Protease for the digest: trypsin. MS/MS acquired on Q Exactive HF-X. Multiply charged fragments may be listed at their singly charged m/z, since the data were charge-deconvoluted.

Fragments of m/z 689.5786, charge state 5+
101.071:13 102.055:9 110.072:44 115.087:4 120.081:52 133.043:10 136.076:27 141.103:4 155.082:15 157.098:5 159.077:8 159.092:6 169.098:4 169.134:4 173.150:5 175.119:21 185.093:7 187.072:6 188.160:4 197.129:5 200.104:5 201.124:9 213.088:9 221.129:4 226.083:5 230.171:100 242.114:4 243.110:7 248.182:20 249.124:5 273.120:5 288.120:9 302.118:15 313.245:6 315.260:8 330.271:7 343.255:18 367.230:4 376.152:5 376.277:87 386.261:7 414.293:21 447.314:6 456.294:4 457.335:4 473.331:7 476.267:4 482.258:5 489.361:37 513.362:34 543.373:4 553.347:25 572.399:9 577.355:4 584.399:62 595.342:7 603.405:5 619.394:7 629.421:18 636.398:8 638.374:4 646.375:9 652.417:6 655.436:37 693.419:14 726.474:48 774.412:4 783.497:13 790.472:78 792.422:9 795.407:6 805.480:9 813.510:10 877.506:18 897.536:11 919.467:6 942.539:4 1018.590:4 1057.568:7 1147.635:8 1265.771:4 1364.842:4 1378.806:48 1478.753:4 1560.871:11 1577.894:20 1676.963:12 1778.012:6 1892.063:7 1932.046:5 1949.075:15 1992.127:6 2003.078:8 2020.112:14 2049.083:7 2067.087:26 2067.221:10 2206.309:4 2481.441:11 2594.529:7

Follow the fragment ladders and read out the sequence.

In neutral form, the 5+ precursor at m/z 689.5786 has a mass of 3442.857 Da.

y ions, from the C-terminus, starting at water plus a proton (19.018):
y1 376.277: +357.259 = K(+229.16)
y2 489.361: +113.084 = L/I
y3 636.398: +147.037 = M(+15.99)
y4 693.419: +57.021 = G
y5 790.472: +97.053 = P
y6 877.506: +87.034 = S
Last y ion to whole peptide (MH+): 2566.36 = a gap that this step does not resolve

b series | from N-terminus | start H+ (1.007):
b1 343.255: +342.248 = L/I with the terminal +229.16
b2 414.293: +71.038 = A
b3 513.362: +99.069 = V
b4 584.399: +71.037 = A
b5 655.436: +71.037 = A
b6 783.497: +128.061 = Q
b7 897.536: +114.039 = N
b8 1057.568: +160.032 = C(+57.02)
b10 1577.894: +520.326 = a gap that could be K(+229.16) + Y
b11 1676.963: +99.069 = V
b12 1778.012: +101.049 = T
b13 1892.063: +114.051 = N
b14 1949.075: +57.012 = G
b15 2020.112: +71.037 = A

From b 2020.112, y 877.506 and the neutral mass: 547.25 = a gap that this step does not resolve

These singly charged ions give only part of the sequence: (+229.16)-LAVAAQNC(+57.02){520.326}VTNGA{547.25}SPGM(+15.99)LK(+229.16). Mass does not tell L from I, so L stands for either.

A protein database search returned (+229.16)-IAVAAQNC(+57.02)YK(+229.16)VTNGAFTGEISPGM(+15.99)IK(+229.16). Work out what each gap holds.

YK(+229.16) weighs 520.321, for the gap of 520.326.
FTGEI weighs 547.264, for the gap of 547.25.
Peptide mass: 3442.856 Da (calculated).

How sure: 99%
Assigned peaks:
- 230.171: whole tag
- 376.277: y1
- 790.472: y5
- 584.399: b4
- 120.081: F immonium
- 726.474: y5-CH4SO
- 489.361: y2
- 655.436: b5
- 513.362: b3
- 136.076: Y immonium
- 414.293: b2
- 1577.894: b10
- 629.421: y4-CH4SO
- 343.255: b1
- 877.506: y6
- 302.118: internal-PGM(+15.99)
- 155.082: internal-PG
- 1949.075: b14
- 693.419: y4
- 2020.112: b15
- 783.497: b6
- 101.071: Q immonium
- 1676.963: b11
- 1560.871: b10-NH3
- 897.536: b7
- 133.043: C(cam) immonium
- 813.510: y6-CH4SO
- 288.120: internal-TGE
- 102.055: E immonium
- 201.124: internal-VT
- 572.399: y3-CH4SO
- 636.398: y3
- 2003.078: b15-NH3
- 315.260: a1
- 159.077: internal-TG
- 243.110: internal-QN
- 1057.568: b8
- 185.093: internal-SP
- 1892.063: b13
- 1992.127: a15
- 1778.012: b12
- 795.407: internal-NC(+57.02)YK(+229.16)
- 187.072: internal-GE
- 1932.046: b14-NH3
- 157.098: internal-SP-CO
- 200.104: internal-AQ
- 249.124: internal-FT
- 273.120: internal-TNG
- 457.335: internal-K(+229.16)V
- 221.129: internal-FT-CO
- 242.114: internal-SPG